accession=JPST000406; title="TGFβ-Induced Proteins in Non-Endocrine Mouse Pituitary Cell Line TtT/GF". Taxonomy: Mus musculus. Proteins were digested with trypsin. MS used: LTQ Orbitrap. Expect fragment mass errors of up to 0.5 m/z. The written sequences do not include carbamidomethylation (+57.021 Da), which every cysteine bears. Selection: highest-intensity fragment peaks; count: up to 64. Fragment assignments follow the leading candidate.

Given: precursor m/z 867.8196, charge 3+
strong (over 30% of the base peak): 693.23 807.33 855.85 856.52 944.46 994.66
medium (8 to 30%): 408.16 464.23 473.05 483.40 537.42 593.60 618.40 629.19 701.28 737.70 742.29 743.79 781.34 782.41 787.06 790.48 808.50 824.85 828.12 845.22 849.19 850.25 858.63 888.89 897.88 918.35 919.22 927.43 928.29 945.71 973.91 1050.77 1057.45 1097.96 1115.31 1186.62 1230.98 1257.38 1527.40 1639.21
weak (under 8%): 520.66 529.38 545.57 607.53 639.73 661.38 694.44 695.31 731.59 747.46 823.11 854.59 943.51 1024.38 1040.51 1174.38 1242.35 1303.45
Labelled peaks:
| m/z | ion |
|---|---|
| 408.16 | y3 |
| 537.42 | y4 |
| 693.23 | y6 |
| 807.33 | y7 |
| 944.46 | y8 |
| 1057.45 | y9 |
| 529.38 | y9^2 |
| 1186.62 | y10 |
| 629.19 | y11^2 |
| 742.29 | y13^2 |
| 994.66 | y17^2 |
| 701.28 | y18^3 |
| 787.06 | y20^3 |
| 824.85 | y21^3 |
| 897.88 | b15^2 |
| 1097.96 | b19^2 |
| 1040.51 | y9-17 |
| 854.59 | y15-18^2 |
| 888.89 | b15-18^2 |
| 927.43 | y16^2 or y8-17 |
| 808.50 | y7 isotope |
Best hit: EIEELK[Label:13C(6)]QELILAEIHNGVEQVR[Label:13C(6)]
Match probability: 99%
Lower-ranked matches: none found
Modified residues: a heavy SILAC label on K6 and a heavy SILAC label on R22 | Chemical formula: C101[13C]12H189N31O38 | Mass error: +6.0 ppm | Share of listed intensity explained: 40%